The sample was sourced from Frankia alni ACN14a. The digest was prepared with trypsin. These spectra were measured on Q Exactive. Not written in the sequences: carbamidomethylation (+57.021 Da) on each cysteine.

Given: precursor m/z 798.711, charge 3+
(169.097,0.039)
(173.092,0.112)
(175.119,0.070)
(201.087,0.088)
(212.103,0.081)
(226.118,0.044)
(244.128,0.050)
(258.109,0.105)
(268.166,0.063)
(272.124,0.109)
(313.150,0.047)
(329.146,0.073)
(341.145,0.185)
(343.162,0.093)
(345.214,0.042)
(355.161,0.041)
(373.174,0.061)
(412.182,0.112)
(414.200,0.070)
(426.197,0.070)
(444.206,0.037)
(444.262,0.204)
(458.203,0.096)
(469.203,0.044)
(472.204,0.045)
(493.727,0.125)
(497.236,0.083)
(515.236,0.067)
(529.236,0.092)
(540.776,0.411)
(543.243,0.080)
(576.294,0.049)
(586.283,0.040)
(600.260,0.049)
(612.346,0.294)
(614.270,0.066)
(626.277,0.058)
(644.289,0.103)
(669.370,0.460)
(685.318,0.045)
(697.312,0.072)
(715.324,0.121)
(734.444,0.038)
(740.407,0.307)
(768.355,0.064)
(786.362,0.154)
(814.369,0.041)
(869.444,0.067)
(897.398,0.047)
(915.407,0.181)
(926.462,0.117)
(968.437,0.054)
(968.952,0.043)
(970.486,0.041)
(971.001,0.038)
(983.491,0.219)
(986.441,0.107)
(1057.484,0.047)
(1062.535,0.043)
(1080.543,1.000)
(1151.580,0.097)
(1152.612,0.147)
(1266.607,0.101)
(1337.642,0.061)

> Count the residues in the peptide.
27 residues long.

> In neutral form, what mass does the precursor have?
M = (m/z − 1.00728) × 3 = 2393.111 Da.

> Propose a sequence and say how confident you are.
* TAAEAAEAAEAAADAPGGEAGPAPTAR [confident]

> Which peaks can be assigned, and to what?
internal-AP 169.097, b2 173.092, y1 175.119, internal-AE 201.087, internal-PGG 212.103, b3-H2O 226.118, b3 244.128, internal-AAD 258.109, internal-AAE 272.124, internal-AAAD 329.146, internal-DAPG 341.145, internal-AAEA 343.162, b4-H2O 355.161, b4 373.174, internal-PGGEA 412.182, b5-H2O 426.197, b5 444.206, y4 444.262, internal-PGGEAG 469.203, b6-H2O 497.236, y12++ 540.776, y13++ 576.294, y6 612.346, b7-H2O 626.277, b7 644.289, y7 669.370, b8-H2O 697.312, b8 715.324, y8 740.407, b9-H2O 768.355, b9 786.362, y9 869.444, b10-H2O 897.398, b10 915.407, y10 926.462, b11-H2O 968.437, y11 983.491, b11 986.441, b12 1057.484, y12-H2O 1062.535, y12 1080.543, y13 1151.580, y14 1266.607, y15 1337.642